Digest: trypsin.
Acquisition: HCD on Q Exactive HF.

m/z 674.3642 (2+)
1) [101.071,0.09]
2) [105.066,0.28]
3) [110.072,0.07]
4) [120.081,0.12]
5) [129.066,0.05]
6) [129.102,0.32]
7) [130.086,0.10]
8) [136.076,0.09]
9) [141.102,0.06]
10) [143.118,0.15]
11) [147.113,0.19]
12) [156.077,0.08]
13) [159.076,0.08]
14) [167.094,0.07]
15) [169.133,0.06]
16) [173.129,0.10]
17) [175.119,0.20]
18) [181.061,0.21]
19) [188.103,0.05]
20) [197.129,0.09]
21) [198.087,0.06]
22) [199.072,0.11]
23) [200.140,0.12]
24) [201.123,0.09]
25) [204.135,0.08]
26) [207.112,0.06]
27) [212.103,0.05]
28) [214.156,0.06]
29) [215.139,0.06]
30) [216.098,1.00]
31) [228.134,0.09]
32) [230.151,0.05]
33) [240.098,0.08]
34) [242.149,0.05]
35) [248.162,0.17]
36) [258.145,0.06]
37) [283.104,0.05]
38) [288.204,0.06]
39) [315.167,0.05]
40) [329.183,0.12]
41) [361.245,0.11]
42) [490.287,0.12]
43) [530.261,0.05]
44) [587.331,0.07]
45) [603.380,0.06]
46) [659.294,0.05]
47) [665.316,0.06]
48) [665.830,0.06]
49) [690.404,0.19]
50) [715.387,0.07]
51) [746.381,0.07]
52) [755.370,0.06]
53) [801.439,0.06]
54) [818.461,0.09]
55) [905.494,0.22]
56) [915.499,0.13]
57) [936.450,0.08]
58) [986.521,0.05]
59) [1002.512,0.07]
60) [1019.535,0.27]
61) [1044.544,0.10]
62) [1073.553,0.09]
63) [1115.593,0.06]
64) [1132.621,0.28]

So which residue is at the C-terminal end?
Lysine (K).

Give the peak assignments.
  147.113 y1 +K
  248.162 y2 +T
  361.245 y3 +I
  490.287 y4 +E
  690.404 y6 +SL
  818.461 y7 +Q
  905.494 y8 +S
  1019.535 y9 +N
  1132.621 y10 +L
  216.098 b2 +SQ
  329.183 b3 +L
  530.261 b5 +NS
  129.102 y1-H2O
  130.086 y1-NH3
  230.151 y2-H2O
  801.439 y7-NH3
  1002.512 y9-NH3
  1115.593 y10-NH3
  198.087 b2-H2O
  199.072 b2-NH3
  188.103 a2
  173.129 internal SL-CO
  197.129 internal IT-H2O
  200.140 internal LN-CO
  201.123 internal SL
  214.156 internal QL-CO
  215.139 internal IT
  228.134 internal LN
  242.149 internal QL
  315.167 internal LNS
  101.071 Q immonium

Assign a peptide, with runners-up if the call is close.
SQLNSQSLEITK
Assignment confidence: good, 90%

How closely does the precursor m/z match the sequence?
Calculated m/z 674.3594 implies an error of +7.2 ppm.

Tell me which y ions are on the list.
y1, y2, y3, y4, y6, y7, y8, y9 and y10.

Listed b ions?
b2, b3 and b5.

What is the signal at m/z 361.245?
m/z 361.245 is y3: the last 3 residues (ITK), charge 1+.